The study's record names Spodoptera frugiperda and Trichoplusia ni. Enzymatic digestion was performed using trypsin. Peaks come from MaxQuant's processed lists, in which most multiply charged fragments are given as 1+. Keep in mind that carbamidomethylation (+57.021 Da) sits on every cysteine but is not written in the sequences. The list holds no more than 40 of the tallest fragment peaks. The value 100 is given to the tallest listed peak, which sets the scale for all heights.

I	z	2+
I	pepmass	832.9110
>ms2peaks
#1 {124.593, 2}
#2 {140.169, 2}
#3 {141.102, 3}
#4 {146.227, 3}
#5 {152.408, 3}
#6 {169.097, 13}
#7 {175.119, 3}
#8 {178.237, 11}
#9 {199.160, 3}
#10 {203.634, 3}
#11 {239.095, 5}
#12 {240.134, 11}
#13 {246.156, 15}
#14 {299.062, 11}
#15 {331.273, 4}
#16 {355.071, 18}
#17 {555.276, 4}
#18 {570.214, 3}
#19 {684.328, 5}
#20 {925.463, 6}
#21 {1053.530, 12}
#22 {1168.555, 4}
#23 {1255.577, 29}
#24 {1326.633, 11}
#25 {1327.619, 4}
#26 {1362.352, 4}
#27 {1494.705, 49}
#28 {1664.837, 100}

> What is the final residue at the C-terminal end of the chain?
The residue is arginine (R).

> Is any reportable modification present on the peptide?
No, none to report.

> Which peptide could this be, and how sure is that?
VAPAASDGALQHWDAR, 99%

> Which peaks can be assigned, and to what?
y1 (175.119) | int. APA (240.134) | y2 (246.156) | y5 (684.328) | y7 (925.463) | y9 (1053.530) | y10 (1168.555) | y11 (1255.577) | y12 (1326.633) | y14 (1494.705)

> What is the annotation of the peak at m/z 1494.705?
m/z 1494.705 is identified as y14, representing the last 14 residues (PAASDGALQHWDAR), charge 1+.

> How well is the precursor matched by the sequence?
The calculated m/z equals 832.9106; accordingly, the error equals +0.5 ppm.

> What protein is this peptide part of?
LOW QUALITY PROTEIN: probable ribonuclease ZC3H12D (LOC113507682, A0A7E5WZS1, Trichoplusia ni), residues 508 to 523.

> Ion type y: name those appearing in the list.
y1, y2, y5, y7, y9, y10, y11, y12 and y14.